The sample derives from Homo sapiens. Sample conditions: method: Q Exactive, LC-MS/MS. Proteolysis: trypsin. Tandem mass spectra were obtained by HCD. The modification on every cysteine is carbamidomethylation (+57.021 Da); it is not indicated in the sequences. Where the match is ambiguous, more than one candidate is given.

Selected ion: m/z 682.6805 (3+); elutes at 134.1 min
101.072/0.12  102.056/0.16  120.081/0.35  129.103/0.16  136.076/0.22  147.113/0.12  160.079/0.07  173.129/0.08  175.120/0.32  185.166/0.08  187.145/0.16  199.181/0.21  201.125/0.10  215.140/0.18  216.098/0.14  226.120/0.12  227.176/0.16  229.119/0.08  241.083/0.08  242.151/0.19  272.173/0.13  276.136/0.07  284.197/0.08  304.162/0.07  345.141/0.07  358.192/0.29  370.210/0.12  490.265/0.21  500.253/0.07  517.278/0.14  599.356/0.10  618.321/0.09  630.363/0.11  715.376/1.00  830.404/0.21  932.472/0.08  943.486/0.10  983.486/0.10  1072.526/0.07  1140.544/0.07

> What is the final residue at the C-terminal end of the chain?
Arginine, symbol R.

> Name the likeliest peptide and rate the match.
IQQFLSQEELDPQSVER [99%]

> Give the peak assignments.
y6: 715.38
F immonium: 120.08
y1: 175.12
y6^2: 358.19
y4: 490.27
y7: 830.40
b2: 242.15
E immonium: 102.06
b4: 517.28
internal SQ: 216.10
Q immonium: 101.07
internal PQ: 226.12
b3: 370.21
b5: 630.36
internal LS: 201.13
y8: 943.49
y5: 618.32
internal LS-CO: 173.13
internal LD: 229.12
internal SQE: 345.14
b4-NH3: 500.25
y9: 1072.53
y2: 304.16
internal QF: 276.14

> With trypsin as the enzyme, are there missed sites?
No, none.